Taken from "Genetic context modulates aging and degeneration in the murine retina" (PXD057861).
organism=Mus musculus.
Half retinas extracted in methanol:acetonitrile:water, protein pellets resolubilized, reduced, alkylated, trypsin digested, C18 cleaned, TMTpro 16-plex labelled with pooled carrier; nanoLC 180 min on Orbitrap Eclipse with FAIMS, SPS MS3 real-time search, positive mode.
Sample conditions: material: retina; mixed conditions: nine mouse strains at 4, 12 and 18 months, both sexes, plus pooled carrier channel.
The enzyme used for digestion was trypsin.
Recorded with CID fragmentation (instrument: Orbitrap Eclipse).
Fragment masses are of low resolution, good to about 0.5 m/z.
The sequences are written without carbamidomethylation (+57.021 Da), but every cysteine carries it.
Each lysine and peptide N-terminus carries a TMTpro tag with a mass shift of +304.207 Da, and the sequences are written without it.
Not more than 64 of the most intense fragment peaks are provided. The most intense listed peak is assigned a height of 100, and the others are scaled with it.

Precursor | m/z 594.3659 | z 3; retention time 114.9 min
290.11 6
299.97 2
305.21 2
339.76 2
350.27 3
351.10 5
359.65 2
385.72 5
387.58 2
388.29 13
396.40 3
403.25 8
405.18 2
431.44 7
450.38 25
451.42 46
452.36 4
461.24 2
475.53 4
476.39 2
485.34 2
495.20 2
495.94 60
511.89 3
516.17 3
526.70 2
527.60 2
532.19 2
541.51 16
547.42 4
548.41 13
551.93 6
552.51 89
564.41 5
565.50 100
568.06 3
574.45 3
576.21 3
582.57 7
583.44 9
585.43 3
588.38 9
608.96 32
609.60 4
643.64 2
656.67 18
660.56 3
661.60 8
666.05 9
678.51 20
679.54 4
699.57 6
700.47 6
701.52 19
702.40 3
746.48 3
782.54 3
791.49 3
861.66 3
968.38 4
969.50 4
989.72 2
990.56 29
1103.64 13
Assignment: GIILCELINK, very strong
Backbone bonds with an ion: 7 of 9
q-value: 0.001
Measured neutral mass: 1780.076 Da
Specificity: one end was not made by the enzyme
Order not fixed by the main ion series: G1-I3
Fragment annotation: 339.76 (y3(2+)) | 431.44 (b5(2+)) | 451.42 (y1) | 452.36 (y1 13C) | 495.94 (b6(2+)) | 547.42 (y2-H2O) | 548.41 (y2-NH3) | 552.51 (b7(2+)) | 565.50 (y2) | 588.38 (b3) | 608.96 (b8(2+)) | 666.05 (b9(2+)) | 678.51 (y3) | 679.54 (y3 13C) | 701.52 (b4) | 702.40 (b4 13C) | 791.49 (y4) | 861.66 (b5) | 990.56 (b6) | 1103.64 (b7)